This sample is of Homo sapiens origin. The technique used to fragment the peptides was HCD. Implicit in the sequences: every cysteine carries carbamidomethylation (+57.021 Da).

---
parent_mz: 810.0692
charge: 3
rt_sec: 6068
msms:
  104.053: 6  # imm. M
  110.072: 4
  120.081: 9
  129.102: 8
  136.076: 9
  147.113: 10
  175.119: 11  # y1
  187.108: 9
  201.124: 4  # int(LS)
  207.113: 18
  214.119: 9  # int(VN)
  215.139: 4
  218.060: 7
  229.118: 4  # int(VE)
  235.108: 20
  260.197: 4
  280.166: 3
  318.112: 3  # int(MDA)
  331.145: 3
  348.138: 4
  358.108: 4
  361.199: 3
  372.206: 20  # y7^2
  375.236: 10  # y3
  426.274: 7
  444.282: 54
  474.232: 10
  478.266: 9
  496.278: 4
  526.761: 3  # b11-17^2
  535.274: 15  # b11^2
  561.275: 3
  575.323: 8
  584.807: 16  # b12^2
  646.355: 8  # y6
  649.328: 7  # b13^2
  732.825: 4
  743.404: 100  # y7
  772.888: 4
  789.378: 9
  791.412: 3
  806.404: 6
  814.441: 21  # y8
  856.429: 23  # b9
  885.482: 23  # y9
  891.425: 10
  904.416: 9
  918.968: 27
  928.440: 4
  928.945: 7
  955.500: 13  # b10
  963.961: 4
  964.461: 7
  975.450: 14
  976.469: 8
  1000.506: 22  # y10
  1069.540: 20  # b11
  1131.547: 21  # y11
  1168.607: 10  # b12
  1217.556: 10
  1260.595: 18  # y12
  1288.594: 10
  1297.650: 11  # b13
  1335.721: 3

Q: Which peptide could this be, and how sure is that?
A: {"ALRGQTGGDVNVEMDAAPGVDLSR": "99%"}